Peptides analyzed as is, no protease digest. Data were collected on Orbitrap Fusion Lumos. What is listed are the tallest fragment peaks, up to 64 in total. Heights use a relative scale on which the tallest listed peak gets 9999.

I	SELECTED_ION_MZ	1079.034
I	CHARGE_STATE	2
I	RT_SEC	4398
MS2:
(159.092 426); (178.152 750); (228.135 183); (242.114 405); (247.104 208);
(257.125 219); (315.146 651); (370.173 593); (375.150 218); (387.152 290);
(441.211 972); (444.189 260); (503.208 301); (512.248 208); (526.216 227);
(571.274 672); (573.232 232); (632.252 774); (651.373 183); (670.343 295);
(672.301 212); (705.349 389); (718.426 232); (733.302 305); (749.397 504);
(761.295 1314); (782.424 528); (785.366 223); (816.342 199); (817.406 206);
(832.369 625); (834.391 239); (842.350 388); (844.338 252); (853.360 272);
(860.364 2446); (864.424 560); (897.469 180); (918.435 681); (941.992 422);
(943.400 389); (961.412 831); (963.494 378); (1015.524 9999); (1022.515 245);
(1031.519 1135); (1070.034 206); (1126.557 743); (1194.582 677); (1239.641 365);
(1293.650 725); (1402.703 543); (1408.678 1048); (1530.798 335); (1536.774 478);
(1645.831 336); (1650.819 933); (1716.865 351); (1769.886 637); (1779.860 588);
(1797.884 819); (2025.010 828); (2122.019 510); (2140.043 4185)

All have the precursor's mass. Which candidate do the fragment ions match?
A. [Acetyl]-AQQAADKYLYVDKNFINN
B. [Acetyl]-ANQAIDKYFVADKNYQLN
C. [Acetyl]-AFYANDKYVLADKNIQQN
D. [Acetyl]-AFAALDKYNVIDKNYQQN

It is A, [Acetyl]-AQQAADKYLYVDKNFINN. Matched fragment ions of the b and y series: 24 for A, 2 for B, 2 for C and 2 for D.

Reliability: very high
Fragment annotation:
247.104 y2
749.397 y6
864.424 y7
963.494 y8
1126.557 y9
1239.641 y10
1402.703 y11
1530.798 y12
1645.831 y13
1716.865 y14
1022.515 y17^2
242.114 b2
370.173 b3
441.211 b4
512.248 b5
918.435 b8
1031.519 b9
1194.582 b10
1293.650 b11
1408.678 b12
1536.774 b13
1650.819 b14
1797.884 b15
2025.010 b17
1769.886 y15-H2O
817.406 b14-NH3^2
1779.860 b15-H2O
1070.034 p-H2O^2